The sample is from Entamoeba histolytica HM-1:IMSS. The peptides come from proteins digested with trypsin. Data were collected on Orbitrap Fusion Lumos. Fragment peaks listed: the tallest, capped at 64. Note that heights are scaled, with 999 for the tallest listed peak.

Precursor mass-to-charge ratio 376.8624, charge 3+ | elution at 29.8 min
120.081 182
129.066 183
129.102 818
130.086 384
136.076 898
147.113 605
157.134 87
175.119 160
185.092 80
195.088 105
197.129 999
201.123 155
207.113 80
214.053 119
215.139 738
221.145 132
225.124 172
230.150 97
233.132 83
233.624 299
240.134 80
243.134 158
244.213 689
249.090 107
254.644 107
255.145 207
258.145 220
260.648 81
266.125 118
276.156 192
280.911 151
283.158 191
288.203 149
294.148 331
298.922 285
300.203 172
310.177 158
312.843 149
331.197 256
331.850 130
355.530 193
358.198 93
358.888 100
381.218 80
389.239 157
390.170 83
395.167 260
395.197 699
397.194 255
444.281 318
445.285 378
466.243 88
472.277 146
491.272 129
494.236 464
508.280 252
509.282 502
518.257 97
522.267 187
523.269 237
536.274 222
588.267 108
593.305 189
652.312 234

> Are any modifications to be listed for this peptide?
Yes, the peptide is modified: oxidation on M7.

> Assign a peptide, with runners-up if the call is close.
AGHEVVM[Oxidation]IEK
Confidence: firm

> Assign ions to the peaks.
129.102 [y1-H2O], 147.113 [y1], 494.236 [b5], 130.086 [y1-NH3], 395.167 [b4], 536.274 [y4], 258.145 [y2-H2O], 355.530 [precursor-CH4SO^3+], 276.156 [y2], 593.305 [b6], 129.066 [b2], 389.239 [y3], 472.277 [y4-CH4SO], 266.125 [b3], 466.243 [a5]